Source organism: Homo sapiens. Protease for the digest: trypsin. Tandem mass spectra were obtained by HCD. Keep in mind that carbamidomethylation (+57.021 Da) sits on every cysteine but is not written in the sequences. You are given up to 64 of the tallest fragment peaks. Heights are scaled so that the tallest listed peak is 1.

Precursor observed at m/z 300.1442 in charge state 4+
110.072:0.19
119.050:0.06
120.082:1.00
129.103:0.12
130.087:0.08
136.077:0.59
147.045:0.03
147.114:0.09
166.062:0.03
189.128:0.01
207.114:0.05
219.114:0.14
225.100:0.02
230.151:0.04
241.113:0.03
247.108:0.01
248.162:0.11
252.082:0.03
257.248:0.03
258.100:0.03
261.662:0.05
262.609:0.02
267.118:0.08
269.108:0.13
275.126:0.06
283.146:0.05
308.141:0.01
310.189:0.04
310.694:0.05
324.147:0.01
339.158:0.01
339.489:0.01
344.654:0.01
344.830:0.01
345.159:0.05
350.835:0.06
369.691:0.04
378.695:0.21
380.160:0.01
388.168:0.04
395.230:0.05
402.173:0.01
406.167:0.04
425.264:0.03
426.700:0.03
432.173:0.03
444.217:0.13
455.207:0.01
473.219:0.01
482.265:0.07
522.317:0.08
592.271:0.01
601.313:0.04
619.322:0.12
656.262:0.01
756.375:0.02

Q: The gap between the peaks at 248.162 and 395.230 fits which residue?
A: gap=147.068; residue=phenylalanine (F); residue mass=147.068

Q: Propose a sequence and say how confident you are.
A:
- FYMHHSFTK 0.99

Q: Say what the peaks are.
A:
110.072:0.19 H immonium
119.050:0.06 n/a
120.082:1.00 F immonium
129.103:0.12 y1-H2O
130.087:0.08 y1-NH3
136.077:0.59 Y immonium
147.045:0.03 n/a
147.114:0.09 y1
166.062:0.03 n/a
189.128:0.01 n/a
207.114:0.05 y5³⁺
219.114:0.14 n/a
225.100:0.02 int HS
230.151:0.04 y2-H2O
241.113:0.03 int MH-CO
247.108:0.01 n/a
248.162:0.11 y2
252.082:0.03 n/a
257.248:0.03 n/a
258.100:0.03 n/a
261.662:0.05 n/a
262.609:0.02 n/a
267.118:0.08 n/a
269.108:0.13 int MH
275.126:0.06 int HH
283.146:0.05 a2
308.141:0.01 n/a
310.189:0.04 n/a
310.694:0.05 n/a
324.147:0.01 n/a
339.158:0.01 n/a
339.489:0.01 n/a
344.654:0.01 n/a
344.830:0.01 n/a
345.159:0.05 n/a
350.835:0.06 y8³⁺
369.691:0.04 y6-H2O²⁺
378.695:0.21 y6²⁺
380.160:0.01 n/a
388.168:0.04 n/a
395.230:0.05 y3
402.173:0.01 b6²⁺
406.167:0.04 int MHH
425.264:0.03 n/a
426.700:0.03 n/a
432.173:0.03 int YMH
444.217:0.13 y7²⁺
455.207:0.01 n/a
473.219:0.01 int HSFT
482.265:0.07 y4
522.317:0.08 n/a
592.271:0.01 n/a
601.313:0.04 y5-H2O
619.322:0.12 y5
656.262:0.01 n/a
756.375:0.02 y6

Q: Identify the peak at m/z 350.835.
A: m/z 350.835 represents y8³⁺, namely the last 8 residues (YMHHSFTK), charge 3+.